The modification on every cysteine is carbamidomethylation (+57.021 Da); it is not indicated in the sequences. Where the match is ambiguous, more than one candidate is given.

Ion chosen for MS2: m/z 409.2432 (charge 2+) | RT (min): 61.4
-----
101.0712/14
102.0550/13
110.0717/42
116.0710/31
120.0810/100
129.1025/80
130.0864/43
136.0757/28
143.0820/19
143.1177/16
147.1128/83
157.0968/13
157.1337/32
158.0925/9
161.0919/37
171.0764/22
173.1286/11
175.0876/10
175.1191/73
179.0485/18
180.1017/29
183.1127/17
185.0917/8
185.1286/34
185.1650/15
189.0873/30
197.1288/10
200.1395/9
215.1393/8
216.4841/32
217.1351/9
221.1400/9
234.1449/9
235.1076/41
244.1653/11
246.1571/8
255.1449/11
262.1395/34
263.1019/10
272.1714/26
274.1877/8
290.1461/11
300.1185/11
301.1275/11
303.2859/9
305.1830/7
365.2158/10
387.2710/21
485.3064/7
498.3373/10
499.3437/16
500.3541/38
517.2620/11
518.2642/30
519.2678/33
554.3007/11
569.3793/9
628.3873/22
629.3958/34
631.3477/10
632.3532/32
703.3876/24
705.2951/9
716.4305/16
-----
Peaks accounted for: 102.0550 [immonium E] | 158.0925 [y1-NH3] | 161.0919 [a2] | 171.0764 [b2-H2O] | 175.1191 [y1] | 189.0873 [b2] | 274.1877 [y2] | 300.1185 [b3-H2O] | 387.2710 [y3] | 500.3541 [y4] | 629.3958 [y5] | 716.4305 [y6]
Match: TSELLVR
P(correct): 95%
Runners-up: TSEIVLR (5%)
PTMs: none
Calculated monoisotopic mass: 816.4705 Da
Error: +1.6 ppm
Matched intensity: 21%
Backbone bonds with an ion: 6 of 6
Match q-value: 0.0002
Protein match: Protein DPCD (DPCD, Q9BVM2)
Organism: Homo sapiens
Measured neutral mass: 816.472 Da

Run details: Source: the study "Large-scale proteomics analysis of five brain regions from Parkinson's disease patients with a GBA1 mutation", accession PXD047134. Taxonomy: Homo sapiens. Protease for the digest: trypsin. Instrument: Q Exactive HF; fragmentation: HCD.